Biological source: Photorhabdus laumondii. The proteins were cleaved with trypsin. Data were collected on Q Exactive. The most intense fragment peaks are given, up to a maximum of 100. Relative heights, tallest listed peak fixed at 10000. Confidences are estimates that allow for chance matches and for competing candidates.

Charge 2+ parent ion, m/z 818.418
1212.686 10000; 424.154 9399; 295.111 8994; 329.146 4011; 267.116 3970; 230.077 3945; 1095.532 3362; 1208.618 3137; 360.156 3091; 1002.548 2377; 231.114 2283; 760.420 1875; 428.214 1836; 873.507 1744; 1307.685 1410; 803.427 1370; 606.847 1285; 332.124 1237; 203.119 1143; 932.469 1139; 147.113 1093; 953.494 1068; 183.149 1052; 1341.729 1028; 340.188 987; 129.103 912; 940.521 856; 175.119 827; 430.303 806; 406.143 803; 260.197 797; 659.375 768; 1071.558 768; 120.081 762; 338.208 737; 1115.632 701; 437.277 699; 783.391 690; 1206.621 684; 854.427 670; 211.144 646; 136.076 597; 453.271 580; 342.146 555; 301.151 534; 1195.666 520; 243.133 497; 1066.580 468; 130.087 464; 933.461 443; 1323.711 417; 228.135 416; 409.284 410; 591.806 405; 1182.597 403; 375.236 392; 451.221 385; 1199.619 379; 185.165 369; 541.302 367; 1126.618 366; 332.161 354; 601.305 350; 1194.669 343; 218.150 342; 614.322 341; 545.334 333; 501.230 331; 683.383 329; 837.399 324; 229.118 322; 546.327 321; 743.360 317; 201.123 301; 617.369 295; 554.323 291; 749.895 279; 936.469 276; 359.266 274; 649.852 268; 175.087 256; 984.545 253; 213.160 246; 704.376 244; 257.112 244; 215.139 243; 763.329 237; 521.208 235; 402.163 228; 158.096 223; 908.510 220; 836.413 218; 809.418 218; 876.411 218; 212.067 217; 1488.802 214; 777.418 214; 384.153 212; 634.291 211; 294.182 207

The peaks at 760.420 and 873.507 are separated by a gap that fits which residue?
Spacing 113.087 -> leucine or isoleucine (L/I), residue mass 113.084.

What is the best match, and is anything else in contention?
#1 M[Oxidation]FEPIELTNDAVIK	99%

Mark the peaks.
ion	m/z
imm. F	120.081
y1-H2O	129.103
y1-NH3	130.087
y1	147.113
internal PI-CO	183.149
internal VI-CO	185.165
internal PI	211.144
internal VI	213.160
internal LT	215.139
internal ND	230.077
b2-CH4SO	231.114
internal IE	243.133
y2	260.197
a2	267.116
b2	295.111
internal EPI	340.188
y3	359.266
b3-CH4SO	360.156
internal TNDA	402.163
b3-H2O	406.143
b3	424.154
y4	430.303
internal PIEL	453.271
b4	521.208
y5	545.334
internal PIELT	554.323
y11++	606.847
b5	634.291
y6	659.375
y7	760.420
b6	763.329
parent-H2O++	809.418
y8	873.507
b7	876.411
y9-H2O	984.545
y9	1002.548
y10	1115.632
y11-H2O	1194.669
y11-NH3	1195.666
y11	1212.686
y12-H2O	1323.711
y12	1341.729
y13	1488.802

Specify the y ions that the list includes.
y1, y2, y3, y4, y5, y6, y7, y8, y9, y10, y11, y12 and y13.

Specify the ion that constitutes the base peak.
m/z 1212.686 is identified as y11, representing the last 11 residues (PIELTNDAVIK), charge 1+.

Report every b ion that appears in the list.
b2, b3, b4, b5, b6 and b7.

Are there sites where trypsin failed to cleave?
The peptide contains none.